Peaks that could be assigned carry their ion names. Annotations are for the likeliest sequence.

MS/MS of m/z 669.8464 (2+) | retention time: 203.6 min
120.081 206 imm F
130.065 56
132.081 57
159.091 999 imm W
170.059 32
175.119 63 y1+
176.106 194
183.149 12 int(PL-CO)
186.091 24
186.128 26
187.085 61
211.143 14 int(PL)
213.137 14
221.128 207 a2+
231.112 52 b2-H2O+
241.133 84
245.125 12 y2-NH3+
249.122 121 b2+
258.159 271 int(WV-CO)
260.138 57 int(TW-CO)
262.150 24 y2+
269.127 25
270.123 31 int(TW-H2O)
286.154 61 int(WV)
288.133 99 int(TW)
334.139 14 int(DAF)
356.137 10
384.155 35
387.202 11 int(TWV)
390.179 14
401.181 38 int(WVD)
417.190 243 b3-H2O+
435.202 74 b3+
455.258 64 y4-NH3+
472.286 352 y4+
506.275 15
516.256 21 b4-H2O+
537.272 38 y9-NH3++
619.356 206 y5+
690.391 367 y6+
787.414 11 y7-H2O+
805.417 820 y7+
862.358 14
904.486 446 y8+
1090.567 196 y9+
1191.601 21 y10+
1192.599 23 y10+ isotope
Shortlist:
1. FTWVDAFPLSR: 0.99
Modified residues: none; Calculated monoisotopic mass: 1337.6768 Da; Mass error: +1.1 ppm; Matched intensity: 89%; Backbone bonds with an ion: 9 of 10; Protein match: Cell division cycle and apoptosis regulator protein 1 (CCAR1, Q8IX12); Location: 399-409; Protein's organism: Homo sapiens; Precursor neutral mass: 1337.678 Da

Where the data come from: The specimen is from Homo sapiens. Experimental condition: strain: K562; treatment: none (nuclear proteome); extract: nuclear extract, FASP digest; method: label-free, SAX fractionation; fraction: SAX pH 6. Peptides were fragmented with HCD.